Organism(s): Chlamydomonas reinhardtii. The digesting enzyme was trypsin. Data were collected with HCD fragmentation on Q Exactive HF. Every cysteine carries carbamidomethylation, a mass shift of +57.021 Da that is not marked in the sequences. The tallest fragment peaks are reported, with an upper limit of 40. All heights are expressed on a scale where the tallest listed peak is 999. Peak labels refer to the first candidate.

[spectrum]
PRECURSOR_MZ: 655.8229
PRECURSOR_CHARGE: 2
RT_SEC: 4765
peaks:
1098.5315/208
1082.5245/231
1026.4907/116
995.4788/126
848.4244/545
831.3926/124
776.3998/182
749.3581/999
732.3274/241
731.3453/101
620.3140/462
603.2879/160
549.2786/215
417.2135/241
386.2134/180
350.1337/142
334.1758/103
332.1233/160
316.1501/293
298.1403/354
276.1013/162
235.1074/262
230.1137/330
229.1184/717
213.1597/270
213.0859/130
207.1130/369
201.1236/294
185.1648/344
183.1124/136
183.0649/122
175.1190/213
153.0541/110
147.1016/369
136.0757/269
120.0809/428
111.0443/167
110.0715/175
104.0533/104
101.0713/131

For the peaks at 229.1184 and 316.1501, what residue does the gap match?
Gap 87.0317: serine (S), residue mass 87.0320.

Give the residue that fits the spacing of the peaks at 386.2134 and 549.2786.
A difference of 163.0652 is observed; it matches tyrosine (Y), residue mass 163.0633.

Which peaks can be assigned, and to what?
ion	m/z
Imm-F	120.0809
Imm-Y	136.0757
a2	201.1236
int(SF-CO)	207.1130
y2-NH3	213.0859
b2	229.1184
y2	230.1137
int(SF)	235.1074
b3-H2O	298.1403
b3	316.1501
int(DSF-H2O)	332.1233
int(SFV)	334.1758
int(DSF)	350.1337
y3	386.2134
y4	549.2786
y5-NH3	603.2879
y5	620.3140
y6-H2O	731.3453
y6-NH3	732.3274
y6	749.3581
y7-NH3	831.3926
y7	848.4244
y9	1082.5245

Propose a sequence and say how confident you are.
  LDSFVEAYRPN (99%)

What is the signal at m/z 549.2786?
m/z 549.2786, ion y4, the last 4 residues (YRPN), charge 1+.

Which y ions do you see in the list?
y2, y3, y4, y5, y6, y7 and y9.

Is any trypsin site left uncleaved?
Missed sites: 0.

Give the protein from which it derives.
adenylate kinase (CHLRE_12g519950v5, A0A2K3D425), residues 2136 to 2146.